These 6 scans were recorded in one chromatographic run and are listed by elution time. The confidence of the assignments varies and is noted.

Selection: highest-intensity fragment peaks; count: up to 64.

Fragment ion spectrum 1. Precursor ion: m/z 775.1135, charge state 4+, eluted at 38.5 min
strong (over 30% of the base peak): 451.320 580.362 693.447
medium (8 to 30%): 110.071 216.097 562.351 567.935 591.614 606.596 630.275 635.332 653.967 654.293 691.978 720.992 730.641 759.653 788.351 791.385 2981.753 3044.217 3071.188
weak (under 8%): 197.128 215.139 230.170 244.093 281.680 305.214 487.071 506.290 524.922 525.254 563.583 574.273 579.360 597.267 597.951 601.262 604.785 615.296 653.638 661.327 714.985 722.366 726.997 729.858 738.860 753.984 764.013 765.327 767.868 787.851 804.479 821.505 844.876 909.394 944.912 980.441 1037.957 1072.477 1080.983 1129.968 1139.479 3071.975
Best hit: [+304.2071]-SNESS[+79.9663]PNHSLHNEAADDSQLEK[+304.2071] (85%); [+304.2071]-SNESSPNHS[+79.9663]LHNEAADDSQLEK[+304.2071] (10%)
Localization is not certain.
Modified residues: a TMTpro tag on the N-terminus, phosphorylation on S5 and a TMTpro tag on K22
Neutral mass: 3096.425 Da
Labelled peaks (top candidate):
110.071	imm(H)
216.097	int SQ
244.093	int NE
281.680	y2-H2O 2+
305.214	cleaved tag
451.320	y1
506.290	b2
562.351	y2-H2O
563.583	b12 3+
580.362	y2
606.596	b13 3+
630.275	b14 3+
635.332	b3
693.447	y3
722.366	b4
730.641	b17 3+
738.860	b11-H3PO4 2+
759.653	b18 3+
787.851	b11 2+
788.351	b11 2+ M+1
791.385	b5-H3PO4
804.479	y4-NH3
821.505	y4
844.876	b12 2+
909.394	b13 2+
944.912	b14 2+
980.441	b15 2+
1129.968	b18-H2O 2+

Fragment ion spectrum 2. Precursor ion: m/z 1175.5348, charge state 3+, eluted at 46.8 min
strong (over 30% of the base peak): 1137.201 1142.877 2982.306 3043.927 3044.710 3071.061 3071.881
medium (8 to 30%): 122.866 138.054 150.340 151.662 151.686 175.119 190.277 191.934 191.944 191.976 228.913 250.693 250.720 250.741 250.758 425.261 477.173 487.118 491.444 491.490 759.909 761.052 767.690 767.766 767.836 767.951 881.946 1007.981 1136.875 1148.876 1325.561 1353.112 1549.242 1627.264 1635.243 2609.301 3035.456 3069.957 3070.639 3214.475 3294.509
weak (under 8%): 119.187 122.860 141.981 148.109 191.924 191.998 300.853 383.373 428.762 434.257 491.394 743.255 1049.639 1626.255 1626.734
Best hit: [+304.2071]-EY[+79.9663]VNSTSEESHDEDEIRPVQQQDLHR (40%); [+304.2071]-EYVNS[+79.9663]TSEESHDEDEIRPVQQQDLHR (10%)
Localization is not certain.
Neutral mass: 3523.583 Da
Labelled peaks (top candidate):
175.119	y1
425.261	y3
434.257	b1
759.909	y12 2+
881.946	y14 2+
1007.981	y16 2+
1142.877	precursor-H3PO4 3+

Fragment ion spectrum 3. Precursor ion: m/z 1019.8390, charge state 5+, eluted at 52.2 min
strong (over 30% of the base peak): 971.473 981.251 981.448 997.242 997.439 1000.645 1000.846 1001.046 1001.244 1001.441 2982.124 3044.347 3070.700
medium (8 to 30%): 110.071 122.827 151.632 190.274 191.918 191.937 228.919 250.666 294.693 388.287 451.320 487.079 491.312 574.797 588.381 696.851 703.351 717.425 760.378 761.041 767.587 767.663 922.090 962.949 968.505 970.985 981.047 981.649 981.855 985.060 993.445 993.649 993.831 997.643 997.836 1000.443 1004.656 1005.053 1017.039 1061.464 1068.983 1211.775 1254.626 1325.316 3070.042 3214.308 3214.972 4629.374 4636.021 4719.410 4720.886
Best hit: [+304.2071]-QSGLYDGQTHQTVTNC[+57.0215]AQDRES[+79.9663]PDGS[+79.9663]YTEEQSQESEHK[+304.2071] (45%); [+304.2071]-QSGLYDGQTHQTVTNC[+57.0215]AQDRES[+79.9663]PDGSYT[+79.9663]EEQSQESEHK[+304.2071] (20%)
Localization is not certain.
Neutral mass: 5094.159 Da
Labelled peaks (top candidate):
110.071	imm(H)
294.693	y2 2+
451.320	y1
574.797	y7 2+
588.381	y2
703.351	y9 2+
717.425	y3
760.378	b11 2+
962.949	y14-H3PO4 2+
968.505	b6
1068.983	y16-H3PO4 2+
1254.626	b9

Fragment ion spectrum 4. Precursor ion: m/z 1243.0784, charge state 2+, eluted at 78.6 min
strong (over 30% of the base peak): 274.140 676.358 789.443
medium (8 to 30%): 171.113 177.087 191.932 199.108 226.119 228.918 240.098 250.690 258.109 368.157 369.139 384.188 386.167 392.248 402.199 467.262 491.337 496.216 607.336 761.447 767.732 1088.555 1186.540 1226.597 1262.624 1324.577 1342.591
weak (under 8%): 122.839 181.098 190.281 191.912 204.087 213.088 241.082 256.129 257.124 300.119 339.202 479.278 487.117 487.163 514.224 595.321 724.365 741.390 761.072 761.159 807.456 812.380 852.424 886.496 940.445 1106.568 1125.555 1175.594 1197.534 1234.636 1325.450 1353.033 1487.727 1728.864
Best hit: [+304.2071]-SSQSLPSDSS[+79.9663]PQLQQEQPTG (35%); [+304.2071]-SSQSLPS[+79.9663]DSSPQLQQEQPTG (30%); [+304.2071]-SSQSLPSDS[+79.9663]SPQLQQEQPTG (20%); [+304.2071]-SSQS[+79.9663]LPSDSSPQLQQEQPTG (10%)
Localization is not certain.
Neutral mass: 2484.142 Da
Labelled peaks (top candidate):
171.113	int PT-CO
177.087	y2
181.098	int PT-H2O
199.108	int PT
226.119	int PQ
240.098	int QE-H2O
256.129	y3-H2O
257.124	int QQ
258.109	int QE
274.140	y3
300.119	int PSD
339.202	int PQL
368.157	int QQE-H2O
384.188	y4-H2O
386.167	int QQE
392.248	b1
402.199	y4
467.262	int PQLQ
479.278	b2
514.224	int QQEQ
595.321	int PQLQQ
607.336	b3
676.358	b4-H2O
724.365	int PQLQQE
789.443	b5-H2O
807.456	b5
886.496	b6-H2O
1088.555	b8-H2O
1106.568	b8
1125.555	y10
1175.594	b9-H2O
1262.624	b10-H3PO4
1342.591	b10-H2O
1487.727	b12-H3PO4
1728.864	b14-H3PO4

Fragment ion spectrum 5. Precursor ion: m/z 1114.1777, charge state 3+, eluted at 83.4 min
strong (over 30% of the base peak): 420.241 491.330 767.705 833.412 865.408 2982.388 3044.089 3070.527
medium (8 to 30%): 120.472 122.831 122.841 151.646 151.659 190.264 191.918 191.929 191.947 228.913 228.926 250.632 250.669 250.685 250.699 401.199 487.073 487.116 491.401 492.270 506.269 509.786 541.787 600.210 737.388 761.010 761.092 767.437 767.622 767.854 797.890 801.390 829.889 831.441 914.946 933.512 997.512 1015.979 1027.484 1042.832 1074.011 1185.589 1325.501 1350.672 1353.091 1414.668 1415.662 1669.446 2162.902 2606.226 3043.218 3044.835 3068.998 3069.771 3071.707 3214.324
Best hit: [+304.2071]-DM[+15.9949]PHPLAGSSSEEAVGGDSTPS[+79.9663]PDLLM[+15.9949]AR (80%); [+304.2071]-DM[+15.9949]PHPLAGSSSEEAVGGDST[+79.9663]PSPDLLM[+15.9949]AR (5%)
Localization is not certain.
Neutral mass: 3339.511 Da
Labelled peaks (top candidate):
401.199	b4 2+
420.241	b1
541.787	b7 2+
737.388	b4-CH4SO
767.437	y7-CH4SO
801.390	b4
829.889	b13 2+
831.441	y7
865.408	b14 2+
914.946	b15 2+
997.512	y9-H3PO4
1185.589	y11-H3PO4
1414.668	y14-H3PO4
1415.662	y14-H3PO4 M+1

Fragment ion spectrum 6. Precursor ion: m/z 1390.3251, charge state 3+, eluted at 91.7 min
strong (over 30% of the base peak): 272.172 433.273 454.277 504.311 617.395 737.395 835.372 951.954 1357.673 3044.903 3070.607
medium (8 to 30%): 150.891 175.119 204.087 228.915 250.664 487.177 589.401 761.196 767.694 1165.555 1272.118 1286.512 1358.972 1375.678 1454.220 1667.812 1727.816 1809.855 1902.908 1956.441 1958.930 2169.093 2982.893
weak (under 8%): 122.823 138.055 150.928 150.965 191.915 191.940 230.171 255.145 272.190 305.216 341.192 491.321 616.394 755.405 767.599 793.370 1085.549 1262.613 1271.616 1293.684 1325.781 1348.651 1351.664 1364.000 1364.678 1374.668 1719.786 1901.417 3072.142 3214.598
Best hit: [+304.2071]-QAIPESEAEDQERDPPSATVSPGPIPESDPADLS[+79.9663]PR (90%)
Modified residues: a TMTpro tag on the N-terminus and phosphorylation on S34
Neutral mass: 4167.953 Da
Labelled peaks:
175.119	y1
255.145	y2-NH3
272.172	y2
305.216	cleaved tag
341.192	y3-H3PO4
433.273	b1
454.277	y4-H3PO4
504.311	b2
589.401	a3
617.395	b3
737.395	y7-H3PO4
835.372	y7
951.954	b14 2+
1165.555	y11-H3PO4
1262.613	b21-H2O 2+
1271.616	b21 2+
1272.118	b21 2+ M+1
1348.651	b23 2+
1357.673	precursor-H3PO4 3+
1374.668	b10
1375.678	y13-H3PO4
1667.812	b29 2+
1902.908	b14
2169.093	y22-H3PO4

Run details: The sample was obtained from Mus musculus. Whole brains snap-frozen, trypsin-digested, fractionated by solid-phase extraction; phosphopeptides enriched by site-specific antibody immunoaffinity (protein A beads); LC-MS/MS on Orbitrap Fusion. The sample: material: whole brain; time: postnatal day 21; extract: phosphopeptide immunoaffinity enrichment. Proteolytic enzyme: trypsin. The peptide ions were fragmented by HCD; the mass spectrometer was Orbitrap Fusion.